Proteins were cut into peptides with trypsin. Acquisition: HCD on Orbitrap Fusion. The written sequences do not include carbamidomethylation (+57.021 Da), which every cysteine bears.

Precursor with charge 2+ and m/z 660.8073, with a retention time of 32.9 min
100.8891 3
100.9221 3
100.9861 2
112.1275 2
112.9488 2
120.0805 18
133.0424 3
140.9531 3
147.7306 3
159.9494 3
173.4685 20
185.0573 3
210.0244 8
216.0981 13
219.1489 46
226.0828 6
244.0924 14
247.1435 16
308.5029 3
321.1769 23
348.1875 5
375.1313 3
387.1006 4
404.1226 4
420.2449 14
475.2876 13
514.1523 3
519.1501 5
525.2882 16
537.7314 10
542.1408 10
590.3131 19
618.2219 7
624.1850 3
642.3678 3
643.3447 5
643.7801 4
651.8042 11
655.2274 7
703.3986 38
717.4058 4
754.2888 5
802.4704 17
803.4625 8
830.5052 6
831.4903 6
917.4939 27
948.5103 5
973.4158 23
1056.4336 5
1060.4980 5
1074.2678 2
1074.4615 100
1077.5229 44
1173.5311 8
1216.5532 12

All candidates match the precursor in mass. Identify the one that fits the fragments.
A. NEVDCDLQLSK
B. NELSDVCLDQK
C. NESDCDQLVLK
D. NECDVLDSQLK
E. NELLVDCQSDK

NECDVLDSQLK, labeled D. Matches (b and y ions) = 5 for A, 2 for B, 2 for C, 10 for D and 2 for E.

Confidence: 0.99
Assignments: [(475.2876, "y4+"), (590.3131, "y5+"), (703.3986, "y6+"), (802.4704, "y7+"), (917.4939, "y8+"), (1077.5229, "y9+"), (244.0924, "b2+"), (404.1226, "b3+"), (519.1501, "b4+"), (618.2219, "b5+"), (1060.4980, "y9-NH3+"), (226.0828, "b2-H2O+"), (387.1006, "b3-NH3+"), (216.0981, "a2+"), (651.8042, "prec-H2O++"), (375.1313, "internal CDV"), (133.0424, "Imm-C(cam)")]